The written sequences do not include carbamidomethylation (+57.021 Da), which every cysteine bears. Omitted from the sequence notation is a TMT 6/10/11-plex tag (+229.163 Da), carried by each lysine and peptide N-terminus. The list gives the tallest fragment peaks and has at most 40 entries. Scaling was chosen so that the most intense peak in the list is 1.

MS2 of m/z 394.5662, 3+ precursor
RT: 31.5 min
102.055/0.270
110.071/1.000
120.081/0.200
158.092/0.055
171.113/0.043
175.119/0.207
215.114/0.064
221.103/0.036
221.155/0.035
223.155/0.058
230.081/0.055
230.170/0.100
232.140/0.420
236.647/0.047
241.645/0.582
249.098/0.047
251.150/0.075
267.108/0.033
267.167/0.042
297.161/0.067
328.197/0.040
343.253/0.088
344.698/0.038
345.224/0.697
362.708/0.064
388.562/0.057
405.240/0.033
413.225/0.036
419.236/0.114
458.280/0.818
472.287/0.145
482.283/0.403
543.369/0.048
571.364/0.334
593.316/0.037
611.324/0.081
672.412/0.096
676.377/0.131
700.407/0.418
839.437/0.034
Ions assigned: 102.055 (Imm-E) | 110.071 (Imm-H) | 158.092 (y1-NH3) | 171.113 (int LG) | 175.119 (y1) | 215.114 (y2-NH3) | 223.155 (int HL-CO) | 230.170 (whole tag) | 232.140 (y2) | 241.645 (y4(2+)) | 249.098 (int EH-H2O) | 251.150 (int HL) | 267.108 (int EH) | 297.161 (y5-H2O(2+)) | 328.197 (y3-NH3) | 343.253 (b1) | 345.224 (y3) | 362.708 (y6(2+)) | 388.562 (precursor-H2O(3+)) | 419.236 (b5(2+)) | 458.280 (b2) | 482.283 (y4) | 543.369 (a3) | 571.364 (b3) | 593.316 (y5-H2O) | 611.324 (y5) | 672.412 (a4) | 700.407 (b4) | 839.437 (y7)
Interpretation: IDLEHLGR
Posterior probability: 99%
Competing matches: none found
Explained intensity: 89%
Cleavages seen: 7 of 7
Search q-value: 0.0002
Order not fixed by the main ion series: none

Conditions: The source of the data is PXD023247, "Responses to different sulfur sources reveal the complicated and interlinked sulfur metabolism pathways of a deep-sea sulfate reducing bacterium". The sample originates from Oceanidesulfovibrio marinus. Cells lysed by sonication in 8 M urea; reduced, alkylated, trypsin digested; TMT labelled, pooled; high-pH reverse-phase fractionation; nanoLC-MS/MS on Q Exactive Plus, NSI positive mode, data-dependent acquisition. The digesting enzyme was trypsin. Acquisition details: instrument Q Exactive Plus, fragmentation HCD.